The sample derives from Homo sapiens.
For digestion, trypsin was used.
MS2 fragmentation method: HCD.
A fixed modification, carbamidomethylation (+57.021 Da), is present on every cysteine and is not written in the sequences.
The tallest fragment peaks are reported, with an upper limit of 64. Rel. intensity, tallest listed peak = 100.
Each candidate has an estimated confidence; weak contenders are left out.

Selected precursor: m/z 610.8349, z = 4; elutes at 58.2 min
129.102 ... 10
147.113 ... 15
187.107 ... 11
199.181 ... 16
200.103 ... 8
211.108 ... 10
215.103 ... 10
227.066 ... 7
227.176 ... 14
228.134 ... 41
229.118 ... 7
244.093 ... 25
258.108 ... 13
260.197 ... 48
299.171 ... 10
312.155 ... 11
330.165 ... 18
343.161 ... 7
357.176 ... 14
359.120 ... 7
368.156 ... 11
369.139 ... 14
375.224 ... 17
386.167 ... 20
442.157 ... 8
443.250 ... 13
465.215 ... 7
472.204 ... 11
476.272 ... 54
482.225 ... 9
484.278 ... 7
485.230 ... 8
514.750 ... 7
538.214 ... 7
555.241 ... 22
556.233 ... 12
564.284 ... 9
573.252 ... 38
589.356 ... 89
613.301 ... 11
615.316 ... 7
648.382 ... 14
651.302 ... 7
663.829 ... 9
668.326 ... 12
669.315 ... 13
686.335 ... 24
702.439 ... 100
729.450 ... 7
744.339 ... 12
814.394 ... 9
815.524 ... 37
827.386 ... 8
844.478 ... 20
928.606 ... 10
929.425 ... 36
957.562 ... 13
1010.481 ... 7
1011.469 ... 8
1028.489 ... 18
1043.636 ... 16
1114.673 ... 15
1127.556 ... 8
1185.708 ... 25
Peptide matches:
1. LNEDTIQDVVQAADLLLLTDLK, probability 0.99
Precursor error: -0.1 ppm | Share of listed intensity explained: 82% | Bond coverage: 20 of 21 | Protein's organism: Homo sapiens | Order not fixed by the main ion series: L1-N2
Peak labels: 129.102 -> y1-H2O; 147.113 -> y1; 187.107 -> internal DV-CO; 199.181 -> internal LL-CO; 200.103 -> internal QA; 211.108 -> b2-NH3; 215.103 -> internal DV; 227.176 -> internal LL; 228.134 -> b2; 229.118 -> internal DL; 244.093 -> internal NE; 258.108 -> internal AAD; 260.197 -> y2; 299.171 -> internal VQA; 312.155 -> internal DTI-H2O; 330.165 -> internal DTI; 343.161 -> internal QDV; 357.176 -> b3; 359.120 -> internal NED; 375.224 -> y3; 386.167 -> internal QAAD; 443.250 -> internal LLTD; 472.204 -> b4; 476.272 -> y4; 555.241 -> b5-H2O; 573.252 -> b5; 589.356 -> y5; 648.382 -> y12-H2O²⁺; 668.326 -> b6-H2O; 669.315 -> b6-NH3; 686.335 -> b6; 702.439 -> y6; 814.394 -> b7; 815.524 -> y7; 928.606 -> y8; 929.425 -> b8; 1010.481 -> b9-H2O; 1011.469 -> b9-NH3; 1028.489 -> b9; 1043.636 -> y9; 1114.673 -> y10; 1127.556 -> b10; 1185.708 -> y11